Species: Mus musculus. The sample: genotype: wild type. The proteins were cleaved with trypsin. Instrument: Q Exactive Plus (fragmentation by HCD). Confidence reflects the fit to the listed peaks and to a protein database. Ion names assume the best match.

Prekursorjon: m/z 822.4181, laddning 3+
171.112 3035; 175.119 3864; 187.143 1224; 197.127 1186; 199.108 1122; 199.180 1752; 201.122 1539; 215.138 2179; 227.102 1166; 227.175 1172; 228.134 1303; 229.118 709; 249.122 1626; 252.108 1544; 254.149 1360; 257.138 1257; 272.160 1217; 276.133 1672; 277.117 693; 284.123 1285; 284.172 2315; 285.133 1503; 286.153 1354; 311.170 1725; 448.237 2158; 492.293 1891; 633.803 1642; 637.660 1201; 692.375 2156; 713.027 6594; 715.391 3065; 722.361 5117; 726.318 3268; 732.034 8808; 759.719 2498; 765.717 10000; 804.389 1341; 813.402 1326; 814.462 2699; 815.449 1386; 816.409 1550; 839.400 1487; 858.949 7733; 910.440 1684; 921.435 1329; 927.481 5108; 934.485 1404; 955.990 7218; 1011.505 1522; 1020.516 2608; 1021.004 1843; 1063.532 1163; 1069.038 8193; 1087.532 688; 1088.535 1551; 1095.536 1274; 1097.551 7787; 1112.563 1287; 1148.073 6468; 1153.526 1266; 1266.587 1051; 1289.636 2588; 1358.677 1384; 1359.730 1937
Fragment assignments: 171.112 b2; 175.119 y1; 187.143 internal-IT-CO; 197.127 internal-IT-H2O; 199.108 internal-PE-CO; 201.122 internal-LS; 215.138 internal-IT; 227.102 internal-PE; 254.149 b3-H2O; 272.160 b3; 284.123 internal-GPE; 311.170 y5²⁺; 492.293 y4; 692.375 y6; 732.034 y20³⁺; 765.717 y21³⁺; 804.389 y7-NH3; 816.409 precursor-H2O³⁺; 858.949 y15²⁺; 927.481 y16²⁺; 955.990 y17²⁺; 1011.505 y18-H2O²⁺; 1020.516 b11; 1063.532 y9; 1069.038 y19²⁺; 1088.535 y20-H2O²⁺; 1097.551 y20²⁺; 1148.073 y21²⁺; 1289.636 y11
Sequence: GITGPEGHALSRPEELEAEAVFR
How sure: 99%
Modified residues: none
Chemical formula: C107H169N31O36
Source protein: Dihydropyrimidinase-related protein 1 (Crmp1, P97427)
Termini: one end was not made by the enzyme
Stretches of unproven order: G1-I2, P5-E6, A9-S11, P13-E14, E15-E17, A20-F22